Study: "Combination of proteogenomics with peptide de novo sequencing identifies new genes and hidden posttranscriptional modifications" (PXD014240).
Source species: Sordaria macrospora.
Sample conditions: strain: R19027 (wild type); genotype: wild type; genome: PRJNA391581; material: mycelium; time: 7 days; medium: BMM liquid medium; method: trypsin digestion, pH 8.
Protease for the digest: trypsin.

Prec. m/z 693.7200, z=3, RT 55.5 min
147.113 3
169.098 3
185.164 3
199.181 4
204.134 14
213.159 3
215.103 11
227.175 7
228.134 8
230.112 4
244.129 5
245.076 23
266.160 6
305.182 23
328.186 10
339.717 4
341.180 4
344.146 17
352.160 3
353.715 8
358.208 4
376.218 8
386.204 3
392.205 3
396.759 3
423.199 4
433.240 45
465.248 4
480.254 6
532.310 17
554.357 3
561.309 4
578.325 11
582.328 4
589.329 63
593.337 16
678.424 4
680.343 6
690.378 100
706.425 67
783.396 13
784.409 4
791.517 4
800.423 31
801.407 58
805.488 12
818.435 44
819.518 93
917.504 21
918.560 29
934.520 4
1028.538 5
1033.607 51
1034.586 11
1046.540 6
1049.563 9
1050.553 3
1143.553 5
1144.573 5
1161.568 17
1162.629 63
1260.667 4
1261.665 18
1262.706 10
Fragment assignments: 147.113 is y1+; 204.134 is y2+; 305.182 is y3+; 376.218 is y4+; 433.240 is y5+; 532.310 is y6+; 589.329 is y7+; 690.378 is y8+; 818.435 is y9+; 917.504 is y10+; 1046.540 is y11+; 1161.568 is y12+; 266.160 is b2+; 480.254 is b4+; 593.337 is b5+; 706.425 is b6+; 353.715 is b6++; 819.518 is b7+; 1033.607 is b9+; 1162.629 is b10+; 358.208 is y4-H2O+; 800.423 is y9-H2O+; 801.407 is y9-NH3+; 1028.538 is y11-H2O+; 1143.553 is y12-H2O+; 678.424 is a6+; 791.517 is a7+; 185.164 is VL-CO internal; 199.181 is LL-CO internal; 213.159 is VL internal; 215.103 is DV internal; 227.175 is LL internal; 228.134 is VQ internal; 230.112 is QT internal; 245.076 is DE internal; 328.186 is DVL internal; 344.146 is VDE internal; 352.160 is HDV internal; 386.204 is VQTG internal; 465.248 is HDVL internal
Sequence: KHDVLLIVDEVQTGVGATGK
Match probability: 99%
Modifications: none | Monoisotopic mass: 2078.1372 Da | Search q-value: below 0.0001 | From protein: 4-aminobutyrate aminotransferase (SMACR_01953, A0A8S8ZN27) | Position in protein: 334-353 | Species: Sordaria macrospora